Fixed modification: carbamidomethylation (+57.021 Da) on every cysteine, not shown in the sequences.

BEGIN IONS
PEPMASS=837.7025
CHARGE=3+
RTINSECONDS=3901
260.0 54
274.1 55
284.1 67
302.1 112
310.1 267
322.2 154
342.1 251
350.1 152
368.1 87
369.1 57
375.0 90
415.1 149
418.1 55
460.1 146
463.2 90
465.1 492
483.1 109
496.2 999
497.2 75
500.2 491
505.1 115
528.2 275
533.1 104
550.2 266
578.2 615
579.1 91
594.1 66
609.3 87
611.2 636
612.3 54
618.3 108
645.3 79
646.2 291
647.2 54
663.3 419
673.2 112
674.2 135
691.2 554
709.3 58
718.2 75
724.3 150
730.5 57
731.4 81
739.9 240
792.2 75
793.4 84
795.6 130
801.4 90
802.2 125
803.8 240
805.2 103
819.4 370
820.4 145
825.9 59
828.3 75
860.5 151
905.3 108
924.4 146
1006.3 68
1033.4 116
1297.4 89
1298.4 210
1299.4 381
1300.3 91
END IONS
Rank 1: GQWEYQIQGNSAENENNSWTR (85%)
Modifications: none
Precursor error: +0.4 ppm
Intensity explained: 19%
Bonds covered: 7 of 20
Species: Escherichia coli
Measured neutral mass: 2510.086 Da
Termini: one end was not made by the enzyme
Peak labels: {"y5": 663.3, "y10^2+": 611.2, "y13^2+": 739.9, "y15^2+": 860.5, "y16^2+": 924.4, "y17^2+": 1006.3, "b6": 792.2, "b7": 905.3, "b8": 1033.4, "y14^2+ or b14^2+": 803.8}

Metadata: The sample was taken from Escherichia coli. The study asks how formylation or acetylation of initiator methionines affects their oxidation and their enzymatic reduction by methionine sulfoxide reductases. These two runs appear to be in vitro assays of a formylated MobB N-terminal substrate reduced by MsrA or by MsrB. Experimental condition: method: C18 nanoLC, Orbitrap Fusion Lumos, positive mode, DDA CID. Proteins were cut into peptides with trypsin. For these spectra the fragmentation method was CID. Fragment tolerance: 0.5 m/z.